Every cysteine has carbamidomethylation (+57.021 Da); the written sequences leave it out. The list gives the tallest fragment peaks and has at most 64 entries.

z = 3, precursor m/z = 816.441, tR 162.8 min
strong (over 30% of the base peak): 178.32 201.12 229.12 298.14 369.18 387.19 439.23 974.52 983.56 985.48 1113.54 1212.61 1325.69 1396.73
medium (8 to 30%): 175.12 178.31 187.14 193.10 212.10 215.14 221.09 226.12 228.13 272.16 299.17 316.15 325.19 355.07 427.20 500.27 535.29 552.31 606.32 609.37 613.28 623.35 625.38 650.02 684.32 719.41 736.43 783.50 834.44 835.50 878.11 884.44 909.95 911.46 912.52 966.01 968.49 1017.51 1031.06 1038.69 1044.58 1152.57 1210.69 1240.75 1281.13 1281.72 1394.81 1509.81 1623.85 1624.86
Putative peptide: DLSALPNLNVALIQTSLAWHDR
Confidence in the match: secure, 99%
Other candidates: none in contention
Elemental formula: C109H175N31O33 | Matched intensity: 50% | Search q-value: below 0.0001 | Precursor neutral mass: 2446.301 Da
Fragment ions: 175.12 is y1 +R, 427.20 is y3 +HD, 613.28 is y4 +W, 684.32 is y5 +A, 884.44 is y7 +SL, 985.48 is y8 +T, 1113.54 is y9 +Q, 1509.81 is y13, 1623.85 is y14 +N, 974.52 is y17++ +PNL, 1031.06 is y18++ +L, 229.12 is b2 +DL, 316.15 is b3 +S, 387.19 is b4 +A, 500.27 is b5 +L, 966.01 is y17-NH3++, 298.14 is b3-H2O, 369.18 is b4-H2O, 201.12 is a2, 212.10 is internal PN, 228.13 is internal NL, 272.16 is internal LSA, 325.19 is internal LPN, 439.23 is internal PNLN, 1624.86 is y14 13C

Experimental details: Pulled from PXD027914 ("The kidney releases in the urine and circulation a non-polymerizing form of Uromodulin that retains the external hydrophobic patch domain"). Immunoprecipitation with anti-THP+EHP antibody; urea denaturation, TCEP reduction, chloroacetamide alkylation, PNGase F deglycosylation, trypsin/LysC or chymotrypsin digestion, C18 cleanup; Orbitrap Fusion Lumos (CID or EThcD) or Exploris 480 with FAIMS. Recorded for this sample: organism: Homo sapiens; method: Orbitrap Fusion Lumos, trypsin digest, EThcD. Enzyme used for proteolysis: trypsin. Ions fragmented via HCD.